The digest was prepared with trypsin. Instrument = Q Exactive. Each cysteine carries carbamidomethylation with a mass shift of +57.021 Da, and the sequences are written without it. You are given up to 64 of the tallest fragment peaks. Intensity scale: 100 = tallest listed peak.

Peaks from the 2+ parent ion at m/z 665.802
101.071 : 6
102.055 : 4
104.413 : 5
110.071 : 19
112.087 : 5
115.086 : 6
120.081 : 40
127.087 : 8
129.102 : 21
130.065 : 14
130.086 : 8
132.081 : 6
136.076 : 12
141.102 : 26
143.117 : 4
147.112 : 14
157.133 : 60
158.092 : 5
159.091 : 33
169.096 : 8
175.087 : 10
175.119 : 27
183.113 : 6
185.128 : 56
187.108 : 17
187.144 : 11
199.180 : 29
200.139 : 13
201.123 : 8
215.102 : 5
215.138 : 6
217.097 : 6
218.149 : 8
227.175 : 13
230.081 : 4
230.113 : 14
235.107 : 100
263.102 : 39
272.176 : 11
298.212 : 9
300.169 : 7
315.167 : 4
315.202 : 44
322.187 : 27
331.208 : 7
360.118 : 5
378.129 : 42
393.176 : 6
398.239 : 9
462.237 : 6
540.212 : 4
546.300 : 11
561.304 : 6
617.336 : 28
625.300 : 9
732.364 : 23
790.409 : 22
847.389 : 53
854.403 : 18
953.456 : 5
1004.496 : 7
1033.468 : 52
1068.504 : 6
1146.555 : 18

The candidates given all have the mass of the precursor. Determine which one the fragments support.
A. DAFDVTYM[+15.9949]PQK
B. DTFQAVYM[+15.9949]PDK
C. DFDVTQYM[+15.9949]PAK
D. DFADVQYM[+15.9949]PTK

C
Matched b and y fragment ions: 1 for A, 1 for B, 9 for C and 3 for D.

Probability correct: 0.99
Peak annotations: a2 = 235.107, y3 = 315.202, b3 = 378.129, immonium F = 120.081, b2 = 263.102, y7-CH4SO = 790.409, y1-H2O = 129.102, y7 = 854.403, y1 = 147.112, y2-H2O = 200.139, immonium Y = 136.076, y4-CH4SO = 398.239, y5 = 625.300, y1-NH3 = 130.086, y2 = 218.149, y2-NH3 = 201.123, y9-CH4SO = 1004.496, immonium Q = 101.071, int(TQY) = 393.176, y4 = 462.237, y5-CH4SO = 561.304, y9 = 1068.504, b3-H2O = 360.118, int(TQYM[+15.9949]) = 540.212
Probably mixed in: AIIWDDASQGVR (2+, m/z 665.84): y1 = 175.119, b2 = 185.128, b3 = 298.212, y3 = 331.208, y5 = 546.300, y6 = 617.336, y7 = 732.364, y8 = 847.389, y9 = 1033.468, y10 = 1146.555